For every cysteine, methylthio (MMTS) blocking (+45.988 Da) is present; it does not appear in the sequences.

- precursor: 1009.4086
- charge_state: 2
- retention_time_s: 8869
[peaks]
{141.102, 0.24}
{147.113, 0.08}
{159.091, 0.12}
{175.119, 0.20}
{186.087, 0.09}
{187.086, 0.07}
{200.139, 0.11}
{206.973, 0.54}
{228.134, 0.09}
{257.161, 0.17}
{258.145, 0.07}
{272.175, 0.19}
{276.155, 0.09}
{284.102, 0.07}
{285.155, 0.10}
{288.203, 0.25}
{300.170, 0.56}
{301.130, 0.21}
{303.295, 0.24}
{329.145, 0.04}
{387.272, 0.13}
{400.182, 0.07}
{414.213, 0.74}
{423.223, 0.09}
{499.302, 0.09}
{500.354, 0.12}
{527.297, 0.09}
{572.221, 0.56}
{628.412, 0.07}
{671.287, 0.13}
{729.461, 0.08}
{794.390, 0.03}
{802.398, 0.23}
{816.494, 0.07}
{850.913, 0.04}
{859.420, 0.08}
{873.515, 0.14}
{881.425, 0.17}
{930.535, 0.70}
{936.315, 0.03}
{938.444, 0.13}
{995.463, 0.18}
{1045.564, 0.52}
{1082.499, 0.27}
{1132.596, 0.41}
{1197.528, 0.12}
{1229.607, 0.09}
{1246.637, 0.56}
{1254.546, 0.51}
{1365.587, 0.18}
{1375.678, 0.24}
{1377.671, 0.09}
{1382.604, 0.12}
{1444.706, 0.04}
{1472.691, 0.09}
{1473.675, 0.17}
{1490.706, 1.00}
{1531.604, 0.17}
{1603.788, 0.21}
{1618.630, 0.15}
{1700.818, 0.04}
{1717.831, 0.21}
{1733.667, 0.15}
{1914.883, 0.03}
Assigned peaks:
ion	m/z
y1	147.113
y2	276.155
y3	423.223
y4	572.221
y5	671.287
y7	881.425
y8	938.444
y9	995.463
y10	1082.499
y11	1197.528
y12	1254.546
y13	1382.604
y14	1531.604
y15	1618.630
y16	1733.667
b3	186.087
b4	285.155
b5	400.182
b10	936.315
y2-18	258.145
y13-17	1365.587
a4	257.161
internal GGVD	329.145
Top hit: AGGVDSCQGDSGGPLVCFEK, 99%
Elemental formula: C81H128N22O30S4
Monoisotopic mass: 2016.8050 Da
Precursor mass error: -1.1 ppm
Explained intensity: 28%
Bond coverage: 16 of 19
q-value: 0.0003
Source protein: Plasminogen (Plg, P20918)
Precursor neutral mass: 2016.803 Da
Order not shown by the fragments: A1-G3, P14-L15

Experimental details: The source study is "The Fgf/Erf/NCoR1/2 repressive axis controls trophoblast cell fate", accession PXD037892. Sample origin: Mus musculus. Conditions of this sample: strain: TSGFP trophoblast stem cell line; material: trophoblast stem cells; genotype: Tbl1x-3xFlag overexpression; treatment: PD0325901; dose: 3 µM; extract: anti-FLAG co-immunoprecipitation of nuclear extract, on-bead digest; method: Q Exactive HF. Proteolysis was carried out with trypsin. The technique used to fragment the peptides was HCD.